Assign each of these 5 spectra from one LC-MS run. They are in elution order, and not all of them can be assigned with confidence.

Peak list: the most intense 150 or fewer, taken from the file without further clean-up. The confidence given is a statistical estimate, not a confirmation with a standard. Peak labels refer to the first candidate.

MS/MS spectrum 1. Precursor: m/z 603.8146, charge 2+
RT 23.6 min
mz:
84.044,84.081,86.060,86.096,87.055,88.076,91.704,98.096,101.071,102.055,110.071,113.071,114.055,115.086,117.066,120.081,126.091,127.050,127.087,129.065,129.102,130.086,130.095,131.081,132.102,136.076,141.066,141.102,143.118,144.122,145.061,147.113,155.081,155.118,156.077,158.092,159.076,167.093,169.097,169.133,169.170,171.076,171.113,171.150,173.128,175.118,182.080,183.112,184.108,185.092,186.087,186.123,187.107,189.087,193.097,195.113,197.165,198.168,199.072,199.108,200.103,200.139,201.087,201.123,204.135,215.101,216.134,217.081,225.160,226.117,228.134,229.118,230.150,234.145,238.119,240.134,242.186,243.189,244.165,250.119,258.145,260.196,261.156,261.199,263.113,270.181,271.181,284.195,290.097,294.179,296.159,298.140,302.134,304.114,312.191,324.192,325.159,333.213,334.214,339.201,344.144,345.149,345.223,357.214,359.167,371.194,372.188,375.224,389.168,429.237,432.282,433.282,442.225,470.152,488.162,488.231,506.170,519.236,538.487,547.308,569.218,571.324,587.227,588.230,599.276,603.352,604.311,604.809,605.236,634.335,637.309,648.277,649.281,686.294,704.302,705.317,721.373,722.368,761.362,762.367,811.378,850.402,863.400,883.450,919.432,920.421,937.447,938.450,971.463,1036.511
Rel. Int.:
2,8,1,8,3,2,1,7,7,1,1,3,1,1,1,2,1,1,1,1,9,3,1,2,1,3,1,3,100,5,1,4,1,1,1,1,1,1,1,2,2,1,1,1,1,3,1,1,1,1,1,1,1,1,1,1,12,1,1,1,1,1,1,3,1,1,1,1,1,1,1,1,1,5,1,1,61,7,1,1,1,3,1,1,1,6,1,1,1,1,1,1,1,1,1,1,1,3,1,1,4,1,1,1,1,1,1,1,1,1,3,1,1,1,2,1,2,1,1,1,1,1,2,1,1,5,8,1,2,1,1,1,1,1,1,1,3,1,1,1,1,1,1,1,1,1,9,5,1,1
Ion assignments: 84.044 = E-H2O immonium, 84.081 = K-NH3 immonium, 86.096 = L/I immonium, 102.055 = E immonium, 129.102 = y1-H2O, 130.086 = y1-NH3, 143.118 = a1, 144.122 = a1 isotope, 147.113 = y1, 169.097 = internal VS-H2O, 171.113 = b1, 187.107 = internal VS, 189.087 = internal SE-CO, 199.072 = internal SE-H2O, 215.101 = internal DV, 216.134 = y2-H2O, 217.081 = internal SE, 234.145 = y2, 242.186 = a2, 243.189 = a2 isotope, 270.181 = b2, 271.181 = b2 isotope, 290.097 = internal SSD, 302.134 = internal SDV, 304.114 = internal SES, 333.213 = y3, 334.214 = y3 isotope, 339.201 = b3-H2O, 357.214 = b3, 389.168 = internal SSDV, 432.282 = y4, 433.282 = y4 isotope, 547.308 = y5, 634.335 = y6, 721.373 = y7, 919.432 = y9-H2O, 920.421 = y9-NH3, 937.447 = y9, 938.450 = y9 isotope, 1036.511 = y10
Peptide call: (cam)-LVSESSDVVSK 0.75

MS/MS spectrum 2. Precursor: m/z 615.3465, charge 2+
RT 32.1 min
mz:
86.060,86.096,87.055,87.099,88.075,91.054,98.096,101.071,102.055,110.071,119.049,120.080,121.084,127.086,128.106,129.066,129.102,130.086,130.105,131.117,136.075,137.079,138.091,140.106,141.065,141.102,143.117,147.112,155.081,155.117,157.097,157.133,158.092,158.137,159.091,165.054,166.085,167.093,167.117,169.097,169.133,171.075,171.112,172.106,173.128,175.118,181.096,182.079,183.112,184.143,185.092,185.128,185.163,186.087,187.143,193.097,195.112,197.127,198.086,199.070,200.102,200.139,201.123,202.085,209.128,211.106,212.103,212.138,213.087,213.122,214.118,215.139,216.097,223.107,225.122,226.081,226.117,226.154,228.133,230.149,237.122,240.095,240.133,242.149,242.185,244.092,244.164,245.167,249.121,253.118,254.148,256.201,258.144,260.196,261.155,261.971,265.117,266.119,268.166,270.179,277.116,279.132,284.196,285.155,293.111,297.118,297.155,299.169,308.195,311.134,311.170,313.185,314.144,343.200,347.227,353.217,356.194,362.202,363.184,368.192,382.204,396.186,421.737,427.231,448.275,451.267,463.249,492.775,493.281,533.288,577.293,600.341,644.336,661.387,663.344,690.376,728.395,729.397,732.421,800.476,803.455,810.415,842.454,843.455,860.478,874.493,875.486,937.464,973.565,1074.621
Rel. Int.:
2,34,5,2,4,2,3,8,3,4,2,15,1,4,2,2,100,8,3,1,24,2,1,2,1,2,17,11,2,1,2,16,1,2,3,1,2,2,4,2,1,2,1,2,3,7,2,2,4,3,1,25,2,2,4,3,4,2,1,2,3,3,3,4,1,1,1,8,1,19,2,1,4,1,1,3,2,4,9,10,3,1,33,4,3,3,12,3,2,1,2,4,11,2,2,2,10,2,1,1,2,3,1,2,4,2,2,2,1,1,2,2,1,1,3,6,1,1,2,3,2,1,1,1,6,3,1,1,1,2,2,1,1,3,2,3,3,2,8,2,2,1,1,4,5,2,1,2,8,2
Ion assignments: 86.096 = L/I immonium, 87.055 = N immonium, 87.099 = L/I immonium isotope, 101.071 = a2, 129.066 = b2, 129.102 = y1-H2O, 130.086 = y1-NH3, 130.105 = y1-H2O isotope, 147.112 = y1, 200.139 = a3, 228.133 = b3, 261.155 = y2, 356.194 = b4, 362.202 = y3, 427.231 = b5, 463.249 = y4, 492.775 = y9-H2O^2+, 493.281 = y9-H2O^2+ isotope, 577.293 = y5, 690.376 = y6, 803.455 = y7, 874.493 = y8
Peptide call: AGVQAILNTTNK 0.90

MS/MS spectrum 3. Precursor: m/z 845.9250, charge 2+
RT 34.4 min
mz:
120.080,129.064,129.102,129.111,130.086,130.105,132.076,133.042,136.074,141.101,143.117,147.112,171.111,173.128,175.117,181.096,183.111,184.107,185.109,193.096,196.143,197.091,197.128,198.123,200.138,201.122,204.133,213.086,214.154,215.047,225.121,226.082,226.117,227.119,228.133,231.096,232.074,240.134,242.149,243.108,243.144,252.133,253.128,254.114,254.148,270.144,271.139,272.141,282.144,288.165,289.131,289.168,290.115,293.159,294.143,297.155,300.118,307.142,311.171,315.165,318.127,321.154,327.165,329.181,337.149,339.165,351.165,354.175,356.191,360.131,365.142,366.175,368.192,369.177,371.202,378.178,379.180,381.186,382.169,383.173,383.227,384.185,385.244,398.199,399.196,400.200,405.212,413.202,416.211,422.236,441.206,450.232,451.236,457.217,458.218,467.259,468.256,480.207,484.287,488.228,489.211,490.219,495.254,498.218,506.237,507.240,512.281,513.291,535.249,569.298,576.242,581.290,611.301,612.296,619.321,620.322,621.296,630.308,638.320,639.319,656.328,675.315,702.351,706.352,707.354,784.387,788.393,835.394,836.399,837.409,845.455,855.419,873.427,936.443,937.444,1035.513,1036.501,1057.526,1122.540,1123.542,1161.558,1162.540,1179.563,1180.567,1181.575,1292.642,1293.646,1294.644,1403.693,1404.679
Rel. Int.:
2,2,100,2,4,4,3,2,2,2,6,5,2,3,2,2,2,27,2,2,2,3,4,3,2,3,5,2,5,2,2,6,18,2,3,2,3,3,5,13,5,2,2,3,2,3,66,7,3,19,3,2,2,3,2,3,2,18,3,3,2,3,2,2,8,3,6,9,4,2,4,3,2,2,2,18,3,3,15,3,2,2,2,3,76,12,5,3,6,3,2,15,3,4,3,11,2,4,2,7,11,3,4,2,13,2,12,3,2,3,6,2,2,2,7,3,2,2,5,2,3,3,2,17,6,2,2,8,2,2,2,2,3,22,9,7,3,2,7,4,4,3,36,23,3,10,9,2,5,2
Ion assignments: 129.102 = a1, 130.086 = y1-NH3, 130.105 = a1 isotope, 133.042 = C(cam) immonium, 143.117 = internal IG-CO, 147.112 = y1, 171.111 = internal IG, 173.128 = internal VT-CO, 183.111 = internal VT-H2O, 201.122 = internal VT, 213.086 = internal TE-H2O, 214.154 = internal QI-CO, 231.096 = internal TE, 232.074 = internal AC(cam), 242.149 = internal QI, 243.108 = internal NQ, 243.144 = a2, 253.128 = b2-H2O, 254.114 = b2-NH3, 271.139 = b2, 272.141 = b2 isotope, 289.131 = y2-H2O, 290.115 = y2-NH3, 300.118 = internal TES-H2O, 307.142 = y2, 311.171 = internal SLQ-H2O, 318.127 = internal TES, 329.181 = internal SLQ, 356.191 = internal NQI, 360.131 = internal QAC(cam), 371.202 = a3, 378.178 = y3, 379.180 = y3 isotope, 381.186 = b3-H2O, 382.169 = b3-NH3, 383.173 = b3-NH3 isotope, 399.196 = b3, 400.200 = b3 isotope, 484.287 = a4, 488.228 = y4-H2O, 489.211 = y4-NH3, 490.219 = y4-NH3 isotope, 495.254 = b4-NH3, 506.237 = y4, 507.240 = y4 isotope, 512.281 = b4, 569.298 = b5, 619.321 = y5, 620.322 = y5 isotope, 638.320 = b6-H2O, 639.319 = b6-H2O isotope, 656.328 = b6, 706.352 = y6, 707.354 = y6 isotope, 835.394 = y7, 836.399 = y7 isotope, 837.409 = y7 2nd isotope, 936.443 = y8, 937.444 = y8 isotope, 1035.513 = y9, 1122.540 = y10, 1123.542 = y10 isotope, 1161.558 = y11-H2O, 1162.540 = y11-NH3, 1179.563 = y11, 1180.567 = y11 isotope, 1181.575 = y11 2nd isotope, 1292.642 = y12, 1293.646 = y12 isotope, 1294.644 = y12 2nd isotope
Peptide call: (cam)-VNQIGSVTESLQAC(cam)K 0.45

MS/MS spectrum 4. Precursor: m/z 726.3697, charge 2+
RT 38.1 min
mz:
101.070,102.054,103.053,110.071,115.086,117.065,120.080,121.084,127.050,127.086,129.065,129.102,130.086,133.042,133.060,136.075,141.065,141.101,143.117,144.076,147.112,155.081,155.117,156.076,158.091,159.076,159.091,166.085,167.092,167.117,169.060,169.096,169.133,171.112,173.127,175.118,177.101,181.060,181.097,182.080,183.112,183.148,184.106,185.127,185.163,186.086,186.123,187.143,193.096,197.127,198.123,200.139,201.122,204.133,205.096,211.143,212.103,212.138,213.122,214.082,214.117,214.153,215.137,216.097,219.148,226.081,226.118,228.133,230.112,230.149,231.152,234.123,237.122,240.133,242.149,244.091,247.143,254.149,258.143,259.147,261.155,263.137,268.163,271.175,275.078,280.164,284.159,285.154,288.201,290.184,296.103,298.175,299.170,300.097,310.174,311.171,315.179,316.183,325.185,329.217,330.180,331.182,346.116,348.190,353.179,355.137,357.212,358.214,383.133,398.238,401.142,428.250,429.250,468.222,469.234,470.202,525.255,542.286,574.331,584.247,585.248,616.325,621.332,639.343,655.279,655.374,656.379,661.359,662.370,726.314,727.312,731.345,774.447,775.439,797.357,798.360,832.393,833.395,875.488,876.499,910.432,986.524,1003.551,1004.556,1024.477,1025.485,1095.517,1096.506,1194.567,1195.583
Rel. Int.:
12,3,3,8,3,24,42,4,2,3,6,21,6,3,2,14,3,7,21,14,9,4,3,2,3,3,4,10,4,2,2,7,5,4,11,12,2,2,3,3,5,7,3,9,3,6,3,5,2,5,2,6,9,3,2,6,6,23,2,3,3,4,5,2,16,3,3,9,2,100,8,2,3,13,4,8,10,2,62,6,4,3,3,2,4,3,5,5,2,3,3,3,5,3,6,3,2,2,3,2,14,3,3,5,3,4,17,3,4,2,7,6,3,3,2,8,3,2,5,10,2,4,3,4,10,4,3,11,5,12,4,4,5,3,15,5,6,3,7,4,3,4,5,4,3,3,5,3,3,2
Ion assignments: 117.065 = a1, 129.102 = y1-H2O, 130.086 = y1-NH3, 133.042 = C(cam) immonium, 136.075 = Y immonium, 147.112 = y1, 214.117 = internal AAA, 230.149 = a2, 231.152 = a2 isotope, 240.133 = b2-H2O, 258.143 = b2, 259.147 = b2 isotope, 285.154 = internal VAN, 299.170 = internal ANL, 310.174 = y2, 329.217 = a3, 346.116 = internal ANC(cam), 357.212 = b3, 358.214 = b3 isotope, 398.238 = internal LVAN, 428.250 = b4, 429.250 = b4 isotope, 470.202 = y3, 542.286 = b5, 584.247 = y4, 585.248 = y4 isotope, 655.279 = y5, 655.374 = b6, 797.357 = y7, 798.360 = y7 isotope, 910.432 = y8, 1024.477 = y9, 1025.485 = y9 isotope, 1095.517 = y10
Peptide call: (cam)-SLVANLAAANC(cam)YK 0.75

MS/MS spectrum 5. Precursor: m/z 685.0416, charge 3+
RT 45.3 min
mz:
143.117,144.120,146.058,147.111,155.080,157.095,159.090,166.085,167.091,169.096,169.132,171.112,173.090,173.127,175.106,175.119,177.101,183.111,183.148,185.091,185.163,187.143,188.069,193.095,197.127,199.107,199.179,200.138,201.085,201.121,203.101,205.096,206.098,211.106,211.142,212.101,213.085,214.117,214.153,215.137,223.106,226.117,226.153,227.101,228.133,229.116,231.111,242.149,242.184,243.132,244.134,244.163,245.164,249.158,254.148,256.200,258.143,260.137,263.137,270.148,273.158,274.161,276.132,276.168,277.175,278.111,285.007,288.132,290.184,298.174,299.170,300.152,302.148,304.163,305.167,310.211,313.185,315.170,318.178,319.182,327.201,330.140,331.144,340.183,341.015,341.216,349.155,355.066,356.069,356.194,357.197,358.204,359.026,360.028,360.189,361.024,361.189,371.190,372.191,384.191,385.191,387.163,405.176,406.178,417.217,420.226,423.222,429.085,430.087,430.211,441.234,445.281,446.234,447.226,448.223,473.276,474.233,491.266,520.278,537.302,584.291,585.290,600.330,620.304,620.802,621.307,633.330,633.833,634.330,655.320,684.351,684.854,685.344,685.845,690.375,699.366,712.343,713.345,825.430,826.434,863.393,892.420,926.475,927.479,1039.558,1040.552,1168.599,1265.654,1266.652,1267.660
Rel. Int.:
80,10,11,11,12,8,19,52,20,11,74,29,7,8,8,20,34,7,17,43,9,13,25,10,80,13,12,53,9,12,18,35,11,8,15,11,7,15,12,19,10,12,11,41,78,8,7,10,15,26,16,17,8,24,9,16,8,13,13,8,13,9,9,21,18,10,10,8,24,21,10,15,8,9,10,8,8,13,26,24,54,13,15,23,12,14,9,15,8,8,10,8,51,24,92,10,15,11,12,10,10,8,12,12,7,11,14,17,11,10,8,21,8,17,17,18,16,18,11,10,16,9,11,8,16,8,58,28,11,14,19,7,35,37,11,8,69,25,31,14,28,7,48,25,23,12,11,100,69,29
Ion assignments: 175.106 = a2, 175.119 = y1, 185.091 = b2-H2O, 203.101 = b2, 242.149 = internal IGA, 298.174 = b3-H2O, 302.148 = y3-NH3, 310.211 = internal IPV, 340.183 = internal LPE, 360.189 = internal PVY, 361.189 = internal PVY isotope, 441.234 = internal PEIT, 447.226 = y4, 473.276 = internal IPVY, 520.278 = y10^2+, 584.291 = y5, 585.290 = y5 isotope, 633.330 = y12^2+, 633.833 = y12^2+ isotope, 634.330 = y12^2+ 2nd isotope, 655.320 = y6, 699.366 = internal PVYLPE, 712.343 = y7, 713.345 = y7 isotope, 825.430 = y8, 826.434 = y8 isotope, 926.475 = y9, 927.479 = y9 isotope, 1039.558 = y10, 1040.552 = y10 isotope, 1168.599 = y11, 1265.654 = y12, 1266.652 = y12 isotope, 1267.660 = y12 2nd isotope
Peptide call: TTIPVYLPEITIGAHQGSR 0.99

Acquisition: Peptides were produced with trypsin as the protease. Fragmented by HCD.